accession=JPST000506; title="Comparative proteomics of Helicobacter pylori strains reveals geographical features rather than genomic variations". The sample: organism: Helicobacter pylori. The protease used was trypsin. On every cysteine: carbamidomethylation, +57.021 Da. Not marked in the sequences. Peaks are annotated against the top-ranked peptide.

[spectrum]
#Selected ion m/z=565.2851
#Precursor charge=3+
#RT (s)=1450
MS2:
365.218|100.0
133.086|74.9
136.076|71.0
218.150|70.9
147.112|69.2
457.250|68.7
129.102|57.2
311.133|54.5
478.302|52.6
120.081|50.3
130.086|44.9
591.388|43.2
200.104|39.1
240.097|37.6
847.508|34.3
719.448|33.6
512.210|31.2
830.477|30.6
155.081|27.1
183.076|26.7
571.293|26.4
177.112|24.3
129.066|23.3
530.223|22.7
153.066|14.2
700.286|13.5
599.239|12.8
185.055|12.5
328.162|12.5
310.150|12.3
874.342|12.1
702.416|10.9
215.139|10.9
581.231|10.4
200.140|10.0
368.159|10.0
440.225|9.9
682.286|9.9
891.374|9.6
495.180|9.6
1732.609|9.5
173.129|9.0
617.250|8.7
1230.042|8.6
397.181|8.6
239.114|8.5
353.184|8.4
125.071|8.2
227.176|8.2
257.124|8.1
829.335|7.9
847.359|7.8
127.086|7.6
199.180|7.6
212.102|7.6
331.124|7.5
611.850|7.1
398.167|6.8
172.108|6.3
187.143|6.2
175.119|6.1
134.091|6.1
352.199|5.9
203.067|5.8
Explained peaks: {"147.112": "y1 +K", "218.150": "y2 +A", "365.218": "y3 +F", "478.302": "y4 +I", "591.388": "y5 +L", "719.448": "y6 +Q", "847.508": "y7 +Q", "200.104": "b2 +QA", "328.162": "b3 +Q", "530.223": "b5 +SD", "617.250": "b6 +S", "129.102": "y1-H2O", "130.086": "y1-NH3", "200.140": "y2-H2O", "702.416": "y6-NH3", "830.477": "y7-NH3", "183.076": "b2-NH3", "310.150": "b3-H2O", "311.133": "b3-NH3", "397.181": "b4-H2O", "398.167": "b4-NH3", "512.210": "b5-H2O", "599.239": "b6-H2O", "700.286": "b7-H2O", "829.335": "b8-H2O", "172.108": "a2", "185.055": "SD-H2O internal", "199.180": "LI-CO internal", "203.067": "SD internal", "227.176": "LI internal", "257.124": "QQ internal", "331.124": "QSD internal", "120.081": "immonium F"}
Plausible peptides: {"QAQSDSTEQQLIFAK": "99%"}
Modifications: none
Formula: C72H116N20O27
Share of listed intensity explained: 62%
Bonds covered: 11 of 14
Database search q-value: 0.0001